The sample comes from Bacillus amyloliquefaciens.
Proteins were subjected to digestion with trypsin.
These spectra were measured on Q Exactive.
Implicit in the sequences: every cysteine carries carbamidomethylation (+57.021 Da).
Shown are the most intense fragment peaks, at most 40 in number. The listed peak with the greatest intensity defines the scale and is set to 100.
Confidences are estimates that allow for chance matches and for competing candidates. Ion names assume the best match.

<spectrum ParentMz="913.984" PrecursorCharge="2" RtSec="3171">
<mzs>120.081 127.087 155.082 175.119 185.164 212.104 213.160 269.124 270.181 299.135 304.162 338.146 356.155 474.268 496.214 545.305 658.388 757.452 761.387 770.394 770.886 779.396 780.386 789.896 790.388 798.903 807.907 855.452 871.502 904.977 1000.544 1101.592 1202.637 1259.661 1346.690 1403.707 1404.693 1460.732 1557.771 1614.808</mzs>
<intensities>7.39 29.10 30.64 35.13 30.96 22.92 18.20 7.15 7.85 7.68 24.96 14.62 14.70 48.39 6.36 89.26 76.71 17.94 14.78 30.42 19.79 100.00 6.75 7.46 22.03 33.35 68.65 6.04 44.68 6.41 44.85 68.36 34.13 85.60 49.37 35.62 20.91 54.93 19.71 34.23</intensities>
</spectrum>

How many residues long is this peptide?
A total of 19 residues.

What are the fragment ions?
y1: 175.119
y2: 304.162
y4: 474.268
y5: 545.305
y6: 658.388
y7: 757.452
y8: 871.502
y9: 1000.544
y10: 1101.592
y11: 1202.637
y12: 1259.661
y13: 1346.690
y14: 1403.707
y15: 1460.732
y16^2+: 779.396
y17: 1614.808
y17^2+: 807.907
b2: 213.160
b3: 270.181
y16-H2O^2+: 770.394
y16-NH3^2+: 770.886
y17-H2O^2+: 798.903
y18-H2O^2+: 855.452
a2: 185.164
parent-H2O^2+: 904.977
int(GP-CO): 127.087
int(GP): 155.082
int(GPG): 212.104
int(GPGG): 269.124
int(PGGS): 299.135
int(PGGSG): 356.155

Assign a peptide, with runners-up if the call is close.
VLGPGGSGTTENVIAGIER
Probability: 0.99
Alternative assignments: -

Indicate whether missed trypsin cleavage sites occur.
No missed sites.

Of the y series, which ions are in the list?
y1, y2, y4, y5, y6, y7, y8, y9, y10, y11, y12, y13, y14, y15, y16 and y17.

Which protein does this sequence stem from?
Peptidase S8 (BKP66_06865, A0AAP7N6Z5), residues 258 to 276 (not unique: other genes encoding it, 1).

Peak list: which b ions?
b2 and b3.